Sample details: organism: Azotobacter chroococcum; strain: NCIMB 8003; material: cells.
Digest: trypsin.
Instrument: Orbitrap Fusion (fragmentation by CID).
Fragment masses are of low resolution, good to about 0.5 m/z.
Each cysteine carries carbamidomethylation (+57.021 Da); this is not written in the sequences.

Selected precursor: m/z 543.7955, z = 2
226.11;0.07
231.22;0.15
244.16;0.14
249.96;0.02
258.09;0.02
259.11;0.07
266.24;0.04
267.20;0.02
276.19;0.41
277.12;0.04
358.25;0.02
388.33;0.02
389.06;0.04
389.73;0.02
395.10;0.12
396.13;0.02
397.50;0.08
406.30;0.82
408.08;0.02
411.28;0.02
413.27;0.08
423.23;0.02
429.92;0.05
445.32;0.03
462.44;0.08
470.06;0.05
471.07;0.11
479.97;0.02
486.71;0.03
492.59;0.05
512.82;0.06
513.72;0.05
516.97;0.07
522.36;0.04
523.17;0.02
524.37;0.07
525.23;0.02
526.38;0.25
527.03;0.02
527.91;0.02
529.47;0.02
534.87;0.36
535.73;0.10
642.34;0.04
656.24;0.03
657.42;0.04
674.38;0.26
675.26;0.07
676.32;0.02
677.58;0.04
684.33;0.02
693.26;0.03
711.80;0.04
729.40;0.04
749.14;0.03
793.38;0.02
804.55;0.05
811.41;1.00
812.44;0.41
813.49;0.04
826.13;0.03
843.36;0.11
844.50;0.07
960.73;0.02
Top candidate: FKHQTSNPK 99%
PTMs: none | Theoretical neutral mass: 1085.5618 Da | Precursor mass error: +13.5 ppm | Intensity explained: 70% | Backbone bonds with an ion: 6 of 8 | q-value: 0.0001 | Neutral mass: 1085.576 Da | Order taken from the database: F1-K2, Q4-T5
Matched peaks: y2-H2O 226.11, y2 244.16, b2-H2O 258.09, b2-NH3 259.11, b2 276.19, y3 358.25, b3-H2O 395.10, y7²⁺ 406.30, b3 413.27, y4 445.32, b8²⁺ 471.07, prec-H2O²⁺ 534.87, b5 642.34, y6-NH3 657.42, y6 674.38, y6 M+1 675.26, b6 729.40, y7-H2O 793.38, y7 811.41, y7 M+1 812.44, b7 843.36, b7 M+1 844.50